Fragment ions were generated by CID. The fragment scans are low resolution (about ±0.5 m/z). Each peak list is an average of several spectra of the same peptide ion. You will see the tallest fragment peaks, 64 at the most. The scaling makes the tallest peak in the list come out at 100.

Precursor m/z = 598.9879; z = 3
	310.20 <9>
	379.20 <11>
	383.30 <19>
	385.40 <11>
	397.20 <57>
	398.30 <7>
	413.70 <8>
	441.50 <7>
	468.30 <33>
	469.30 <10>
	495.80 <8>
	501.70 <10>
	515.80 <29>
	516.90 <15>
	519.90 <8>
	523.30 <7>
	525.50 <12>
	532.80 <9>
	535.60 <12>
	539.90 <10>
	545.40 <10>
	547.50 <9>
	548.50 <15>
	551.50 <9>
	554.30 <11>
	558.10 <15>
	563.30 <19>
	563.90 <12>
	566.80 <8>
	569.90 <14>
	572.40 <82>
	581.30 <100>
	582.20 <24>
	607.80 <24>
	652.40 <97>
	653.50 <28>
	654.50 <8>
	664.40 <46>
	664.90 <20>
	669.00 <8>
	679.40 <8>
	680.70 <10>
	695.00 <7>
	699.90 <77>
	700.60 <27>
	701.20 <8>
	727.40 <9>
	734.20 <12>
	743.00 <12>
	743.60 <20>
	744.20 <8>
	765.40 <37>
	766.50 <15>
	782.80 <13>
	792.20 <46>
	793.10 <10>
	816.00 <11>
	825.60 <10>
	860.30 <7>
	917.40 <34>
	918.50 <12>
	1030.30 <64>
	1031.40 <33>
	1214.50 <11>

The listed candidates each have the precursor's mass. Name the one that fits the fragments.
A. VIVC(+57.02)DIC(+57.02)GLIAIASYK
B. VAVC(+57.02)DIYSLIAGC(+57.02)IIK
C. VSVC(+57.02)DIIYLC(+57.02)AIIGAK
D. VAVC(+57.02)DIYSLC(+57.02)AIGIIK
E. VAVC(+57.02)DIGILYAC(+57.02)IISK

A, sequence VIVC(+57.02)DIC(+57.02)GLIAIASYK. The b and y ion matches total 14 for A, 1 for B, 2 for C, 1 for D and 2 for E.

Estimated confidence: near certain
Fragment ions:
- 310.20: y2 +YK
- 397.20: y3 +S
- 581.30: y5 +IA
- 652.40: y6 +A
- 765.40: y7 +I
- 383.30: y7^2+
- 548.50: y10^2+ +C(+57.02)GL
- 792.20: y14^2+
- 860.30: b7
- 917.40: b8 +G
- 1030.30: b9 +L
- 515.80: b9^2+
- 572.40: b10^2+ +I
- 1214.50: b11 +A
- 607.80: b11^2+
- 664.40: b12^2+ +I
- 699.90: b13^2+ +A
- 743.60: b14^2+ +S
- 379.20: y3-H2O
- 816.00: b15-H2O^2+
- 468.30: y4 or y9^2+
- 563.30: y5-H2O or b10-H2O^2+
- 398.30: y3 isotope
- 582.20: y5 isotope
- 653.50: y6 isotope
- 766.50: y7 isotope
- 918.50: b8 isotope
- 1031.40: b9 isotope